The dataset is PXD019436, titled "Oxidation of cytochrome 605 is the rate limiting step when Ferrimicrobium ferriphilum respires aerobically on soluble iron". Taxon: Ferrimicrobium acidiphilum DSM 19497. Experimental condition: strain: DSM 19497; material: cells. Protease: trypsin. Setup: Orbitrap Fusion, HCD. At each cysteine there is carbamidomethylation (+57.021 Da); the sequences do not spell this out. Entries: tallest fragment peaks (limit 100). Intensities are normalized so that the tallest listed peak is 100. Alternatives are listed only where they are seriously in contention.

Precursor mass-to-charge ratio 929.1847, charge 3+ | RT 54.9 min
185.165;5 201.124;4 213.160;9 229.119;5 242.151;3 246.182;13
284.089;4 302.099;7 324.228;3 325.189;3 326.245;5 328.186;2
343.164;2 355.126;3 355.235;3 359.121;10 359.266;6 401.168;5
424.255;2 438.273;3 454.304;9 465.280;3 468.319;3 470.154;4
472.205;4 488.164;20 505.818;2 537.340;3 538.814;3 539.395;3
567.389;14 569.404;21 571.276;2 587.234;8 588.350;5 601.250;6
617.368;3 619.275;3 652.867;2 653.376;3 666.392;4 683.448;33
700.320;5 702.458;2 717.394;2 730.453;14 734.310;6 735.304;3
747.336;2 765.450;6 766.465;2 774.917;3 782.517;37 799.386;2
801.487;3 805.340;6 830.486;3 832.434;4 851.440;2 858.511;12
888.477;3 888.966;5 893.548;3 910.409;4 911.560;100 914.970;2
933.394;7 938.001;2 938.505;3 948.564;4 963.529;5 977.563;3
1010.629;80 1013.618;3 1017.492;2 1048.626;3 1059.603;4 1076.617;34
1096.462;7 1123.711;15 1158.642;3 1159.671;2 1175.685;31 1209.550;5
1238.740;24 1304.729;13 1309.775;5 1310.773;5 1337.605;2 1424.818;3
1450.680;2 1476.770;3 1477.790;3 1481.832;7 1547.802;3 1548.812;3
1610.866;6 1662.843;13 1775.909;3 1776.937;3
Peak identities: 246.182 -> y2 +VK, 359.266 -> y3 +I, 569.404 -> y5 +PL, 683.448 -> y6 +N, 782.517 -> y7 +V, 911.560 -> y8 +E, 1010.629 -> y9 +V, 505.818 -> y9^2, 1123.711 -> y10 +L, 1238.740 -> y11 +D, 1309.775 -> y12 +A, 1481.832 -> y14 +GD, 1610.866 -> y15 +E, 213.160 -> b2 +VL, 326.245 -> b3 +L, 454.304 -> b4 +Q, 567.389 -> b5 +L, 730.453 -> b6 +Y, 858.511 -> b7 +Q, 1076.617 -> b9 +AF, 1175.685 -> b10 +V, 1304.729 -> b11 +E, 1476.770 -> b13 +GD, 1547.802 -> b14 +A, 1662.843 -> b15 +D, 893.548 -> y8-H2O, 185.165 -> a2, 539.395 -> a5, 702.458 -> a6, 1048.626 -> a9, 201.124 -> internal-VE-CO, 229.119 -> internal-VE, 242.151 -> internal-LQ, 284.089 -> internal-EGD-H2O, 302.099 -> internal-EGD, 324.228 -> internal-PLI, 325.189 -> internal-NPL, 328.186 -> internal-DLV, 343.164 -> internal-EVN, 355.235 -> internal-LLQ, 359.121 -> internal-GDAD, 401.168 -> internal-VEGD, 424.255 -> internal-VNPL, 438.273 -> internal-NPLI, 468.319 -> internal-LLQL, 1310.773 -> y12+i, 1548.812 -> b14+i
Best candidate: VLLQLYQAFVEGDADLVEVNPLIVK
Conf.: 0.99
Precursor error: +0.3 ppm
Share of listed intensity explained: 74%
Bonds covered: 19 of 24